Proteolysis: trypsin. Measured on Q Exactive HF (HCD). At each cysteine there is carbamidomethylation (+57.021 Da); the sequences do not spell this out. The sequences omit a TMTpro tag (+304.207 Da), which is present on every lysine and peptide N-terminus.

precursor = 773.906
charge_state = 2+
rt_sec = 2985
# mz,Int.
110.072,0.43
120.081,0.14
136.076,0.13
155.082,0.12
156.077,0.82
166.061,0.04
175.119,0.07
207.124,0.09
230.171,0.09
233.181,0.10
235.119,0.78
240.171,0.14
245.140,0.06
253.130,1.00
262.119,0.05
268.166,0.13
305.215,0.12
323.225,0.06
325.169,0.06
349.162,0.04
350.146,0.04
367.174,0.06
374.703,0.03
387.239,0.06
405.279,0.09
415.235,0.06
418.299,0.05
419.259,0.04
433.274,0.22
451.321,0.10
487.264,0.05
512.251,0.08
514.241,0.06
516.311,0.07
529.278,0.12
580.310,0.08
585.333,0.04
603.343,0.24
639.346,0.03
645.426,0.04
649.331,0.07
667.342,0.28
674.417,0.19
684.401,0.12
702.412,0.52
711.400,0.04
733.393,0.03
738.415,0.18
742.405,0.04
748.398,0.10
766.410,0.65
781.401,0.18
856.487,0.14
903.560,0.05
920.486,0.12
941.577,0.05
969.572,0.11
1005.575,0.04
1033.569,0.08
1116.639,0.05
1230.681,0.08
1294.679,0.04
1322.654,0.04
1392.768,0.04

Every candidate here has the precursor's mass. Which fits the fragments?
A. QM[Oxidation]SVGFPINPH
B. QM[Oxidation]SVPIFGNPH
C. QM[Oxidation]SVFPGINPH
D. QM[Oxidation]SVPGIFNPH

The answer is D. Per candidate, the matched b and y ions number 9 for A, 9 for B, 9 for C and 12 for D.

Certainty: near certain
Peaks accounted for: 110.072 [imm(H)], 120.081 [imm(F)], 155.082 [int. PG], 156.077 [y1+], 235.119 [y2-H2O+], 253.130 [y2+], 262.119 [int. FN], 268.166 [int. PGI], 305.215 [cleaved tag], 349.162 [y3-H2O+], 350.146 [y3-NH3+], 367.174 [y3+], 405.279 [a1+], 415.235 [int. PGIF], 433.274 [b1+], 514.241 [y4+], 516.311 [b2-CH4SO+], 529.278 [int. PGIFN], 580.310 [b2+], 603.343 [b3-CH4SO+], 639.346 [a3+], 649.331 [b3-H2O+], 667.342 [b3+], 702.412 [b4-CH4SO+], 738.415 [a4+], 748.398 [b4-H2O+], 766.410 [b4+], 781.401 [y7+], 856.487 [b6-CH4SO+], 920.486 [b6+], 969.572 [b7-CH4SO+], 1005.575 [a7+], 1033.569 [b7+], 1116.639 [b8-CH4SO+], 1230.681 [b9-CH4SO+], 1294.679 [b9+]